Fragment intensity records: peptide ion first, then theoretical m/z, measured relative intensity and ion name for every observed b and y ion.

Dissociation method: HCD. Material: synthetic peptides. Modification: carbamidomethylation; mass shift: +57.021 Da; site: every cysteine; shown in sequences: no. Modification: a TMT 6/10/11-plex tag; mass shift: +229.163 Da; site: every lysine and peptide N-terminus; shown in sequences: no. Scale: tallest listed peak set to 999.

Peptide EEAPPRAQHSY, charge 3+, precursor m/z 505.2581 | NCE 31
182.081 140 y1
269.113 190 y2
359.213 40 b1
406.172 20 y3
455.253 50 b6++
478.241 10 y8++
488.255 140 b2
490.772 30 b7++
513.759 30 y9++
554.801 999 b8++
559.292 220 b3
623.331 629 b9++
656.345 20 b4
666.847 70 b10++
858.422 50 y7
955.474 30 y8
1108.595 20 b8

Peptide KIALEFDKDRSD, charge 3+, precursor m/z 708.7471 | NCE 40
221.077 60 y2
294.218 260 b1++
350.760 260 b2++
377.178 999 y3
386.278 659 b3++
425.235 879 y5++
442.820 230 b4++
482.749 70 y6++
492.205 100 y4
507.342 380 b5++
556.283 360 y7++
587.428 400 b1
638.389 240 b7++
700.512 240 b2
712.865 50 y10++
769.407 90 y11++
771.549 210 b3
849.463 380 y5
874.532 450 b9++
884.633 120 b4
964.490 70 y6
1013.676 200 b5
1111.558 110 y7
1240.601 100 y8
1275.771 260 b7
1353.685 80 y9
1424.722 110 y10
1537.806 60 y11

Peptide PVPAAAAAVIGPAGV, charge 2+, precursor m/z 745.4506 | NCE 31
118.086 11 y1
175.108 21 y2
246.145 64 y3
343.198 816 y4
400.219 902 y5
426.291 279 b2
513.303 290 y6
594.381 64 b4
612.372 32 y7
665.418 140 b5
807.493 247 b7
878.530 762 b8
977.598 999 b9
1090.682 623 b10
1147.704 472 b11

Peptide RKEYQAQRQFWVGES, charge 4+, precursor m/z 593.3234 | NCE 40
106.050 709 y1
291.529 70 b3+++
292.114 50 y3
386.271 40 b1
436.790 170 b3++
454.935 40 b7+++
506.968 350 b8+++
549.655 360 b9+++
598.677 899 b10+++
617.869 40 b6++
660.704 999 b11+++
681.898 80 b7++
693.727 260 b12+++
712.734 689 b13+++
755.748 130 b14+++
759.949 80 b8++
823.978 60 b9++
897.512 190 b10++
990.552 160 b11++

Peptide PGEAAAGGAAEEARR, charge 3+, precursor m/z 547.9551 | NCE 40
166.114 10 y2++
175.119 929 y1
201.632 290 y3++
266.154 200 y4++
330.675 60 y5++
331.220 40 y2
366.193 150 y6++
384.244 160 b2
401.712 80 y7++
402.257 140 y3
430.223 110 y8++
458.733 160 y9++
494.252 120 y10++
513.287 799 b3
529.771 80 y11++
531.300 90 y4
565.289 220 y12++
584.324 999 b4
629.810 30 y13++
655.361 919 b5
658.321 80 y14++
660.342 80 y5
726.398 160 b6
731.379 80 y6
734.373 190 b14++
783.420 130 b7
802.417 40 y7
840.441 300 b8
859.438 30 y8
911.478 80 b9
916.460 120 y9
982.516 30 b10
987.497 60 y10
1058.534 30 y11

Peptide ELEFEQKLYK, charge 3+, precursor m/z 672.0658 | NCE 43
359.213 999 b1
376.276 579 y1
472.297 310 b2
505.344 60 y4++
539.339 410 y2
569.373 90 y5++
601.339 519 b3
633.895 30 y6++
652.423 250 y3
681.887 150 b7++
707.429 70 y7++
738.429 50 b8++
748.408 170 b4
771.950 40 y8++
819.961 20 b9++
828.492 50 y9++
877.450 210 b5
1005.509 130 b6
1009.681 20 y4

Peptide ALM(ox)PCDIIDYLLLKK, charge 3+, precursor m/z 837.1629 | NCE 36
301.207 391 b1
367.270 81 y2++
376.276 432 y1
414.291 446 b2
423.812 175 y3++
480.355 230 y4++
536.897 135 y5++
561.327 702 b3
618.428 999 y6++
675.942 135 y7++
732.484 135 y8++
733.534 459 y2
789.026 283 y9++
818.410 40 b5
846.618 459 y3
926.555 40 y11++
933.437 310 b6
959.702 513 y4
975.081 716 y12++
1046.521 162 b7
1048.599 40 y13++
1067.606 67 b14++
1072.786 230 y5
1105.141 27 y14++
1159.605 40 b8
1235.849 203 y6
1274.632 257 b9
1350.876 297 y7
1437.696 40 b10
1463.960 122 y8
1577.044 27 y9
1692.071 27 y10
1949.155 27 y12

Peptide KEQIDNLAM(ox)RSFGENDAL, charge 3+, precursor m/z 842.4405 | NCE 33
132.102 125 y1
203.139 125 y2
294.218 54 b1++
358.739 250 b2++
422.768 339 b3++
479.310 143 b4++
536.824 999 b5++
587.428 36 b1
593.845 464 b6++
650.387 285 b7++
685.906 232 b8++
716.471 36 b2
759.424 36 b9++
844.529 36 b3
880.990 18 b11++
954.524 36 b12++
1008.474 36 y9
1047.556 36 b14++
1104.578 18 b15++
1162.091 54 b16++
1226.547 36 y11
1453.674 18 y13

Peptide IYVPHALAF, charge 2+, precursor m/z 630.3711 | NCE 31
166.086 20 y1
237.123 40 y2
343.254 30 b1
420.252 999 b5++
455.771 959 b6++
506.318 100 b2
512.313 270 b7++
547.832 150 b8++
605.386 679 b3
655.356 30 y6
702.439 80 b4
839.498 70 b5
910.535 20 b6

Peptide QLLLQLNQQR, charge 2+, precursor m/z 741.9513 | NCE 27
175.119 466 y1
303.178 133 y2
358.229 999 b1
471.313 666 b2
545.279 200 y4
584.397 666 b3
658.363 266 y5
697.481 533 b4
786.422 333 y6
825.540 533 b5
899.506 666 y7
938.624 333 b6
1012.590 733 y8
1052.667 133 b7
1125.674 866 y9
1180.725 133 b8
1308.784 200 b9